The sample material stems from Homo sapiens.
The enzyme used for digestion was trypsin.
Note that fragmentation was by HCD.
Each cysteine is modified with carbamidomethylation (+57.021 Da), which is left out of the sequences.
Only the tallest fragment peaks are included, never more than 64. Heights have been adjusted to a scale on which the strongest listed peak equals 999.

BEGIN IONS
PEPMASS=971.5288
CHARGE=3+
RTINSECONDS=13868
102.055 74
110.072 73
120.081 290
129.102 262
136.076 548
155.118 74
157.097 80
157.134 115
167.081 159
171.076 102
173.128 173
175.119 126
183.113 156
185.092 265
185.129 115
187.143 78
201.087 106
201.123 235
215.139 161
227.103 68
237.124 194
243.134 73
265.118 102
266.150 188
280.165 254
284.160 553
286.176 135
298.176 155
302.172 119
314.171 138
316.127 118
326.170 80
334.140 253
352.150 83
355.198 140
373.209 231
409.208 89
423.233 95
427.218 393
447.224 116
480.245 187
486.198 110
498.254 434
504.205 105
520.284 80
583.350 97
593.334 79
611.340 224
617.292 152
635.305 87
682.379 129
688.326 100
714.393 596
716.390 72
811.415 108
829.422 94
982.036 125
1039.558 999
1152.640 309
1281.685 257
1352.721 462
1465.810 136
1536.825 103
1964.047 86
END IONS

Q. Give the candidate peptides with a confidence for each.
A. ISTYSTIAIPSIEAIAELPLDYKFTR
Estimated confidence: 99%

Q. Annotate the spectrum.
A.
175.119	y1 +R
423.233	y3 +FT
714.393	y5 +YK
829.422	y6 +D
1039.558	y8 +PL
520.284	y8^2+
1152.640	y9 +L
1281.685	y10 +E
1352.721	y11 +A
1465.810	y12 +I
982.036	y17^2+
201.123	b2 +IS
302.172	b3 +T
811.415	y6-H2O
183.113	b2-H2O
284.160	b3-H2O
447.224	b4-H2O
635.305	b6-H2O
173.128	a2
157.097	internal PS-CO
157.134	internal IA-CO
167.081	internal PS-H2O
185.092	internal PS
185.129	internal IA
187.143	internal TI-CO
201.087	internal EA
215.139	internal TI
237.124	internal TY-CO
243.134	internal IE
265.118	internal TY
280.165	internal IPS-H2O
286.176	internal TIA
298.176	internal IPS
314.171	internal IEA
326.170	internal PLD
334.140	internal STY-H2O
352.150	internal STY
373.209	internal STIA
427.218	internal PSIE
498.254	internal PSIEA
611.340	internal PSIEAI
102.055	imm(E)
120.081	imm(F)
136.076	imm(Y)

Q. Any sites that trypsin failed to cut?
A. Yes, 1: after K23.

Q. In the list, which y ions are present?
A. y1, y3, y5, y6, y8, y9, y10, y11, y12 and y17.